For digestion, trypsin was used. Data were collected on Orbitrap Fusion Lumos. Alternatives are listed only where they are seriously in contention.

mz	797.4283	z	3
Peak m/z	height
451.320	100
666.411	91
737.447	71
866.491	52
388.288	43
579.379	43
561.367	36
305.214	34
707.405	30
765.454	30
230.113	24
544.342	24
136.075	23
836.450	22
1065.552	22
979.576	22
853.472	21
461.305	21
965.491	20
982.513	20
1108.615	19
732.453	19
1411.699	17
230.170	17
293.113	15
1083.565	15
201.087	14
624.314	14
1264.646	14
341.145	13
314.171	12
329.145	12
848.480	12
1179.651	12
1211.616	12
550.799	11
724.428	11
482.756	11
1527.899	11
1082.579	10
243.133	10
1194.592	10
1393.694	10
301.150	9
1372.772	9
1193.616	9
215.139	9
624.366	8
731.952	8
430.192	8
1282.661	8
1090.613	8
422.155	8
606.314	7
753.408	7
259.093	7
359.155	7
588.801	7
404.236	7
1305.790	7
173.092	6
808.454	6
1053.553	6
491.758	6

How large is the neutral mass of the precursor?
M = (m/z − 1.00728) × 3 = 2389.263 Da.

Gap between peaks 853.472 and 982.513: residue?
The gap is 129.041, which matches glutamate (E), residue mass 129.043.

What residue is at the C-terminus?
K, that is, lysine.

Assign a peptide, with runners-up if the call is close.
QK[TMTpro]YEETQAELEASQK[TMTpro]
Probability: 99%
Close rivals: nothing close

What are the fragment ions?
136.075 is imm(Y) | 173.092 is int(AE-CO) | 201.087 is int(AE) | 215.139 is int(EL-CO) | 230.113 is int(TQ) | 243.133 is int(EL) | 259.093 is int(EE) | 293.113 is int(YE) | 301.150 is int(TQA) | 305.214 is cleaved tag | 314.171 is int(AEL) | 329.145 is int(QAE) | 341.145 is int(ETQ-H2O) | 359.155 is int(ETQ) | 422.155 is int(YEE) | 430.192 is int(ETQA) | 451.320 is y(1) | 482.756 is b(5)-H2O++ | 491.758 is b(5)++ | 544.342 is b(2)-NH3 | 561.367 is b(2) | 579.379 is y(2) | 606.314 is b(7)++ | 666.411 is y(3) | 707.405 is b(3)-NH3 | 724.428 is b(3) | 737.447 is y(4) | 836.450 is b(4)-NH3 | 848.480 is y(5)-H2O | 853.472 is b(4) | 866.491 is y(5) | 965.491 is b(5)-NH3 | 979.576 is y(6) | 982.513 is b(5) | 1065.552 is b(6)-H2O | 1083.565 is b(6) | 1090.613 is y(7)-H2O | 1108.615 is y(7) | 1179.651 is y(8) | 1193.616 is b(7)-H2O | 1194.592 is b(7)-NH3 | 1211.616 is b(7) | 1264.646 is b(8)-H2O | 1282.661 is b(8) | 1393.694 is b(9)-H2O | 1411.699 is b(9)

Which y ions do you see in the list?
y1, y2, y3, y4, y5, y6, y7 and y8.

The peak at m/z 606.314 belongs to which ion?
That's b(7)++ at m/z 606.314, in other words the first 7 residues (QKYEETQ), charge 2+.

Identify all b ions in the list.
b2, b3, b4, b5, b6, b7, b8 and b9.